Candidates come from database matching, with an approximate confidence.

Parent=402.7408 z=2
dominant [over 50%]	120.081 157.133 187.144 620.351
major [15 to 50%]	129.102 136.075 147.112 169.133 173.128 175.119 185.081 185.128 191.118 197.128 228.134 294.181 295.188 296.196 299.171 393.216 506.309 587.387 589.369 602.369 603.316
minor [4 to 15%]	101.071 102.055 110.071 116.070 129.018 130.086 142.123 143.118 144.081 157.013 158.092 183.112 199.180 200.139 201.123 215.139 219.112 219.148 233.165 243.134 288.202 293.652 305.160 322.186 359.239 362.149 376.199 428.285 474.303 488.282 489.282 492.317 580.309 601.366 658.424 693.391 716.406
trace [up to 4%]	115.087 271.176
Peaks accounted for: imm. F 120.081; a2+ 157.133; y1-NH3+ 158.092; y1+ 175.119; b2+ 185.128; a3+ 271.176; b3+ 299.171; y2-NH3+ 305.160; y2+ 322.186; y3-NH3+ 376.199; y4-NH3+ 489.282; y4+ 506.309; y5+ 620.351; y6-NH3+ 716.406
Shortlist:
* ALNLAFR: 0.95
Modifications: none | Error: +2.1 ppm | Protein: Histone lysine demethylase PHF8 (PHF8, Q9UPP1) | Residues: 435-441

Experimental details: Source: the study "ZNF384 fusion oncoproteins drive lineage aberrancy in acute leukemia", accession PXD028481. Sampled organism(s): Homo sapiens. Experimental condition: extract: RIME chromatin immunoprecipitation. Proteins were subjected to digestion with trypsin. MS instrument: Q Exactive | fragmentation: HCD.